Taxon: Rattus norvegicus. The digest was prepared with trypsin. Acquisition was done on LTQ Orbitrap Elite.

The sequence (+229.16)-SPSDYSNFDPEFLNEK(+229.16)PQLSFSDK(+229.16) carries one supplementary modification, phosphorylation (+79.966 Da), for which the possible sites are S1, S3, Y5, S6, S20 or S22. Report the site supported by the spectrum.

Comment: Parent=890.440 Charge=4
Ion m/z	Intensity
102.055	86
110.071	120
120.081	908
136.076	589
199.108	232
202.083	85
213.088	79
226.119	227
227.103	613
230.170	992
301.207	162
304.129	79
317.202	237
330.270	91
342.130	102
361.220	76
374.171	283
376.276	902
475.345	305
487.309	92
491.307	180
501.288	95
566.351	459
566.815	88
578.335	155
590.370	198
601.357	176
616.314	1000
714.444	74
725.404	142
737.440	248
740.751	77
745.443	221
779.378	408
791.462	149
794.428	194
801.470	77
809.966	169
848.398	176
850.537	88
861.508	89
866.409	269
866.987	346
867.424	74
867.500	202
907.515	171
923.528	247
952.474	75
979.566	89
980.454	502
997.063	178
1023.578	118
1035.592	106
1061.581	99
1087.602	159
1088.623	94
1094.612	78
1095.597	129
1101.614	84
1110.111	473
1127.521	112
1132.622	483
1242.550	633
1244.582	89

Placement on S20 fits y3 at 578.335 and y4 at 725.404; placement on S22 does not. The ions b6 at 866.409, b7 at 980.454 and b9 at 1242.550 fit S20 and not S6. Localization to S20 is in line with b5 at 779.378, b7 at 980.454 and b9 at 1242.550; localization to Y5 is not. S20 carries the modification: (+229.16)-SPSDYSNFDPEFLNEK(+229.16)PQLS(+79.97)FSDK(+229.16).

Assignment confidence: 0.99
Fragment assignments:
ion	m/z
y1	376.276
y2	491.307
y3	578.335
y4	725.404
y9^2	794.428
b1	317.202
b3	501.288
b4	616.314
b5	779.378
b6	866.409
b7	980.454
b8	1127.521
b9	1242.550
y6-H3PO4	907.515
y8-H3PO4	1132.622
y8-H3PO4^2	566.815
y9-H3PO4^2	745.443
y10-H3PO4^2	809.966
y11-H3PO4^2	866.987
y12-H3PO4^2	923.528
y13-H3PO4^2	997.063
y14-H3PO4^2	1061.581
y15-H3PO4^2	1110.111
b6-H2O	848.398
int(PE-CO)	199.108
int(SN)	202.083
int(DP)	213.088
int(PQ)	226.119
int(PE)	227.103
int(DPE)	342.130
int(PEF)	374.171
int(EK(+229.16))	487.309
immonium E	102.055
immonium F	120.081
immonium Y	136.076
intact tag	230.170